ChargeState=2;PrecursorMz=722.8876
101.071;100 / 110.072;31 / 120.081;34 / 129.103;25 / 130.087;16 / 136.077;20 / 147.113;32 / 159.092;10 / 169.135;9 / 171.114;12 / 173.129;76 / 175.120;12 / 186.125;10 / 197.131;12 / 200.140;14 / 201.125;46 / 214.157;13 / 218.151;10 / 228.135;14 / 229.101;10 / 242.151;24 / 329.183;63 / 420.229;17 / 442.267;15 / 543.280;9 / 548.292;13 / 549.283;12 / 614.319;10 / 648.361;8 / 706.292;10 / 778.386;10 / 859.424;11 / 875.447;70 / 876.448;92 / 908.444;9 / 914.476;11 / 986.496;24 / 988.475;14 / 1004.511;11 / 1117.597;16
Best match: SLQLQPMVQSWK
Confidence: near certain
Molecular formula: C65H105N17O18S; Protein: MIOREX complex component 9 (MRX9, Q07349); Protein positions: 202-213; Observed mass: 1443.761 Da; Residues whose order the peaks leave open: S1-L2, M7-V8, S10-W11
Peak assignments:
mz,ion
101.071,imm(Q)
129.103,y1-H2O
130.087,y1-NH3
147.113,y1
159.092,imm(W)
173.129,a2
200.140,int. VQ-CO
201.125,b2
214.157,int. LQ-CO
228.135,int. VQ
229.101,int. PM
242.151,int. LQ
329.183,b3
420.229,y3
442.267,b4
548.292,y4
614.319,y10-NH3 2+
778.386,y6
875.447,y7

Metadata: The sample was prepared from Saccharomyces cerevisiae. Sample details: material: mitochondria; genotype: wild type; method: Orbitrap Exploris 480, DDA positive mode. The digesting enzyme was trypsin. Fragmentation: HCD.